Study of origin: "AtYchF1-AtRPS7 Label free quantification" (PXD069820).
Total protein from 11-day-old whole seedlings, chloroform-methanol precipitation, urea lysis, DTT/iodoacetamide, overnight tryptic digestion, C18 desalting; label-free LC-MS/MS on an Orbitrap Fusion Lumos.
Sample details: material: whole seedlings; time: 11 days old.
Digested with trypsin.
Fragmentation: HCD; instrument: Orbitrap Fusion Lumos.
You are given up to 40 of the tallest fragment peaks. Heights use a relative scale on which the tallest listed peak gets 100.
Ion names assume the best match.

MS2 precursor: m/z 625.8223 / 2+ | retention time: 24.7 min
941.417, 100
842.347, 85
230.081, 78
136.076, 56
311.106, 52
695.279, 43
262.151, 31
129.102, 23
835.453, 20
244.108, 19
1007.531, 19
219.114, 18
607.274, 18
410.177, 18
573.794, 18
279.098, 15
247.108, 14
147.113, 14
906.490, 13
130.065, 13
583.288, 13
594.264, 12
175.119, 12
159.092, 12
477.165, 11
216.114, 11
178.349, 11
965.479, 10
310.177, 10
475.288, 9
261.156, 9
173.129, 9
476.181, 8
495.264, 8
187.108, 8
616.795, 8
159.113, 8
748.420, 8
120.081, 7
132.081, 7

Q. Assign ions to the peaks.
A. 129.102 (y1-H2O), 147.113 (y1), 159.092 (W immonium), 187.108 (y2-NH3), 216.114 (a2), 244.108 (b2), 261.156 (y3), 475.288 (y5), 495.264 (y11-H2O(2+)), 748.420 (y8), 835.453 (y9), 906.490 (y10), 1007.531 (y11)

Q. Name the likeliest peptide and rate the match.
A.
1) GWTASTTATIGGK, 99%
Likely interfering peptide: YM(+15.99)VFAC(+57.02)SDSR (2+, m/z 626.26): 175.119 (y1), 262.151 (y2), 311.106 (b2), 410.177 (b3), 695.279 (y6), 842.347 (y7), 941.417 (y8)